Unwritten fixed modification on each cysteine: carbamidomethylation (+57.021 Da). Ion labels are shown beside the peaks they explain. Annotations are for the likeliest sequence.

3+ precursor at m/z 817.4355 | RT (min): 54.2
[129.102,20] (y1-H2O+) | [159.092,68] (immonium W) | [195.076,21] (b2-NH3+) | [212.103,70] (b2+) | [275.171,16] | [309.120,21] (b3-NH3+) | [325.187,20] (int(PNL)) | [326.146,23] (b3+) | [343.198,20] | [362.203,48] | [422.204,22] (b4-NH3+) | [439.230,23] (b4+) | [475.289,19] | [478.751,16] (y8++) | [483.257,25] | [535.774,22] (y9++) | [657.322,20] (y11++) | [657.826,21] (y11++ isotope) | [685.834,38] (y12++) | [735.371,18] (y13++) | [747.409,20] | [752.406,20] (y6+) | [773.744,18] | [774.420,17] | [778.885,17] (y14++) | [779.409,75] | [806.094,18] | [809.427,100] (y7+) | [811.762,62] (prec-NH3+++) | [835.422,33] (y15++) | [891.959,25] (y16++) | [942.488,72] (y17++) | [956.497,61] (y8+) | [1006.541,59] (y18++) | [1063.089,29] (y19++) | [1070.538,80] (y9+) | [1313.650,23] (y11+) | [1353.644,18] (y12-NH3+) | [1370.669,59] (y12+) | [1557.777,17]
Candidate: NPNLKTLLSVGGWNFGSQRFSK [99%]
Chemical formula: C111H172N32O31; Calculated monoisotopic mass: 2449.2866 Da; Precursor mass error: -0.8 ppm; Backbone bonds with an ion: 14 of 21; Protein: Chitinase-3-like protein 1 (CHI3L1, P36222); Protein positions: 87-108; Species: Homo sapiens; Observed mass: 2449.285 Da; Order not shown by the fragments: N1-P2, G12-W13, S17-K22

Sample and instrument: Species: Homo sapiens. Digestion: trypsin. MS2 fragmentation method: HCD.